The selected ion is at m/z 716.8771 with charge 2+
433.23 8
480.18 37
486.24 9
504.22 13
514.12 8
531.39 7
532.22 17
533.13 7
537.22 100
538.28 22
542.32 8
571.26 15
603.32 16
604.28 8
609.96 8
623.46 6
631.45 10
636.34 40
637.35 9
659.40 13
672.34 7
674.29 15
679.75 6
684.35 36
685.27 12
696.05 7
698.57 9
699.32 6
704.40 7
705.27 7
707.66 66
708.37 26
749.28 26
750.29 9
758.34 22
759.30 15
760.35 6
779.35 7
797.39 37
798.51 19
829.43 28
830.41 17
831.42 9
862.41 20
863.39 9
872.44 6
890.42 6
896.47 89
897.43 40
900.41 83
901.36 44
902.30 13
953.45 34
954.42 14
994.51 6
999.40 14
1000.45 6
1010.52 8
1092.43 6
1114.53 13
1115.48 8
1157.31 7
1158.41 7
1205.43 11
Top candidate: DVQEVLLVGGM(+15.99)TR
Reliability: 85%
Next best: something unlisted 15%
PTMs: oxidation on M11
Calculated mass: 1431.7392 Da
Explained intensity: 56%
Neutral mass: 1431.740 Da
Stretches of unproven order: Q3-V5, M11-R13
Matched peaks:
433.23 8 unknown
480.18 37 y4
486.24 9 unknown
504.22 13 unknown
514.12 8 unknown
531.39 7 unknown
532.22 17 unknown
533.13 7 unknown
537.22 100 y5
538.28 22 y5 isotope
542.32 8 unknown
571.26 15 b5
603.32 16 unknown
604.28 8 unknown
609.96 8 y11++
623.46 6 unknown
631.45 10 unknown
636.34 40 y6
637.35 9 y6 isotope
659.40 13 y12++
672.34 7 unknown
674.29 15 unknown
679.75 6 unknown
684.35 36 b6
685.27 12 b6 isotope
696.05 7 unknown
698.57 9 unknown
699.32 6 unknown
704.40 7 unknown
705.27 7 unknown
707.66 66 prec-H2O++
708.37 26 unknown
749.28 26 y7
750.29 9 y7 isotope
758.34 22 unknown
759.30 15 unknown
760.35 6 unknown
779.35 7 b7-H2O
797.39 37 b7
798.51 19 b7 isotope
829.43 28 unknown
830.41 17 unknown
831.42 9 unknown
862.41 20 y8
863.39 9 y8 isotope
872.44 6 unknown
890.42 6 unknown
896.47 89 b8
897.43 40 b8 isotope
900.41 83 unknown
901.36 44 unknown
902.30 13 unknown
953.45 34 b9
954.42 14 b9 isotope
994.51 6 unknown
999.40 14 unknown
1000.45 6 unknown
1010.52 8 b10
1092.43 6 unknown
1114.53 13 unknown
1115.48 8 unknown
1157.31 7 unknown
1158.41 7 unknown
1205.43 11 unknown

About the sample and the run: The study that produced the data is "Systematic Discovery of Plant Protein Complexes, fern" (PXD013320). The biological material was derived from Ceratopteris richardii. The sample: run type: fraction series; material: frond extract; extract: native extract, size exclusion chromatography. The protease used was trypsin. The instrument was Orbitrap Fusion. Low-resolution MS/MS; allow 0.5 m/z on fragment masses.